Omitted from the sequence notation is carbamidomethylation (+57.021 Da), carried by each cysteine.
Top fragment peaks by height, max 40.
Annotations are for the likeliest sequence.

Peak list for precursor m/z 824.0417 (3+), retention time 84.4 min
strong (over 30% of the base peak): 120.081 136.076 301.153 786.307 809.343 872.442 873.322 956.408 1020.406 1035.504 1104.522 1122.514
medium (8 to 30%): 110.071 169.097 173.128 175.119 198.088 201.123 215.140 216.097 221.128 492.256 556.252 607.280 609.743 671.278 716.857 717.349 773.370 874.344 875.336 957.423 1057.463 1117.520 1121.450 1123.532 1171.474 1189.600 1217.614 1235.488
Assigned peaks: 175.119 = y1 +R, 556.252 = y4 +SM[Oxidation]F, 671.278 = y5 +D, 786.307 = y6 +D, 1020.406 = y8 +FS, 1121.450 = y9 +T, 1235.488 = y10 +N, 773.370 = b6, 872.442 = b7 +V, 1035.504 = b8 +Y, 492.256 = y4-CH4SO, 607.280 = y5-CH4SO, 809.343 = y7-CH4SO, 956.408 = y8-CH4SO, 609.743 = y10-NH3(2+), 1104.522 = b9-H2O, 1217.614 = b10-H2O, 716.857 = b12-H2O(2+), 717.349 = b12-NH3(2+), 173.128 = internal-SI-CO, 198.088 = internal-NT-H2O, 201.123 = internal-SI, 216.097 = internal-NT, 110.071 = Imm-H, 120.081 = Imm-F, 136.076 = Imm-Y
Putative peptide: FLNHFNVYSINTFSDDSM[Oxidation]FR
Match confidence: 0.99
Could also be: none
Modified residues: oxidation on M18
Molecular formula: C112H156N28O34S
Intensity explained: 71%
Bond coverage: 10 of 19
Protein match: Dynein heavy chain at 62B (Dhc62B, Q7KVA7)
Residues whose order the peaks leave open: F1-N6, S9-I10, F13-S14, S17-F19

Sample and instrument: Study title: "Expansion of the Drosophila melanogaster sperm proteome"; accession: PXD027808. The sample is from Drosophila melanogaster. Conditions of this sample: strain: w1118; material: sperm from seminal vesicles; time: 7 days old; medium: cornmeal medium. Enzyme used for proteolysis: trypsin. Instrument for these spectra: Q Exactive.